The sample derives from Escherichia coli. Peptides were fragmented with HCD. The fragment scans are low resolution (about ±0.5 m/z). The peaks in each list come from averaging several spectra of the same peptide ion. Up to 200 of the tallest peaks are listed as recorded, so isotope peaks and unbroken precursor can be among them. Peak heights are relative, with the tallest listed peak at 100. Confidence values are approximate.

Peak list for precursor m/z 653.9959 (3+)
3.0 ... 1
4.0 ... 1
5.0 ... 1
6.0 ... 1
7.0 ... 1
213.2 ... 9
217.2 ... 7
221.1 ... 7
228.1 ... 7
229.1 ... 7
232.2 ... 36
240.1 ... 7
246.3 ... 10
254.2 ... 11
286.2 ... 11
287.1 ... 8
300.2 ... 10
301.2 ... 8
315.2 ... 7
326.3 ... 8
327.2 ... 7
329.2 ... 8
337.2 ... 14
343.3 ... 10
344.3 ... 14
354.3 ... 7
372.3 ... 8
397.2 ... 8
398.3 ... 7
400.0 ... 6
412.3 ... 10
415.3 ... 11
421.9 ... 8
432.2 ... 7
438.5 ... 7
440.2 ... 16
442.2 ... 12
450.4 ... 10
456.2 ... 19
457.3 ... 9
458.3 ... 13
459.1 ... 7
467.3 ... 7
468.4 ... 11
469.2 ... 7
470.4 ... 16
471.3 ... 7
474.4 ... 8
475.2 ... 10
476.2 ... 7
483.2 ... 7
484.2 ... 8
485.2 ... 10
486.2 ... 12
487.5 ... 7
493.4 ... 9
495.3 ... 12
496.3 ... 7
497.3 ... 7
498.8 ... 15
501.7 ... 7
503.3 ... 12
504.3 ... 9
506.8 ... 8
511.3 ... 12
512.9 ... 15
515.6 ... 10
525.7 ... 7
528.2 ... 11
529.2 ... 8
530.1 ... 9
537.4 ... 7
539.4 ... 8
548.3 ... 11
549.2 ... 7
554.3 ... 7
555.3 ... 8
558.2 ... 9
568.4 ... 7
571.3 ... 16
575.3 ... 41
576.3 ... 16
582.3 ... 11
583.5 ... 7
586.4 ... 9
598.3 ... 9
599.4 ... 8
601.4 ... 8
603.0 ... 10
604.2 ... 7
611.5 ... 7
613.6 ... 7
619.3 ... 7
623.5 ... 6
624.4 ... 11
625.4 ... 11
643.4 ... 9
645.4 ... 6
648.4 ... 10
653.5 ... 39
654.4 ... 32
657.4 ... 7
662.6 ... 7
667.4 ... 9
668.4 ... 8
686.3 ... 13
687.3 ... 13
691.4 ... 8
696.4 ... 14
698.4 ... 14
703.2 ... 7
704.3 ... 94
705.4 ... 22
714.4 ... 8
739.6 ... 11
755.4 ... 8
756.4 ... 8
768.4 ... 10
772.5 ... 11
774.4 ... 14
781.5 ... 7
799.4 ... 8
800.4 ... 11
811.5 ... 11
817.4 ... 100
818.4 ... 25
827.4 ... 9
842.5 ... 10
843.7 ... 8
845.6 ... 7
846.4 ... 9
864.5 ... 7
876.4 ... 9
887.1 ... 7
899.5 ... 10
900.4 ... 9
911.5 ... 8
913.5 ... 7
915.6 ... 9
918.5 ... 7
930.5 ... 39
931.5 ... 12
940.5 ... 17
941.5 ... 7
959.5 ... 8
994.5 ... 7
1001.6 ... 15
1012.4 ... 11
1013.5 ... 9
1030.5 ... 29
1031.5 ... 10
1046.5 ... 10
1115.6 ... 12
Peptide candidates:
1) STSNILSAANALIENNN[Deamidated]GR [likely]
2) STSNILSAANALIEN[Deamidated]NNGR [unlikely]
3) STSNILSAANALIENN[Deamidated]NGR [unlikely]
Species: Escherichia coli
Peak identities for the leading candidate:
232.2 → y2
329.2 → y3-H2O
372.3 → b4-H2O
485.2 → b5-H2O
503.3 → b5
575.3 → y5
576.3 → y5 13C
686.3 → y6-H2O or b7-NH3
704.3 → y6
705.4 → y6 13C
774.4 → b8
799.4 → y7-H2O
800.4 → y7-NH3
817.4 → y7
818.4 → y7 13C
827.4 → b9-H2O
845.6 → b9
913.5 → y8-NH3
930.5 → y8
931.5 → y8 13C
959.5 → b10
1001.6 → y9
1030.5 → b11
1031.5 → b11 13C
1115.6 → y10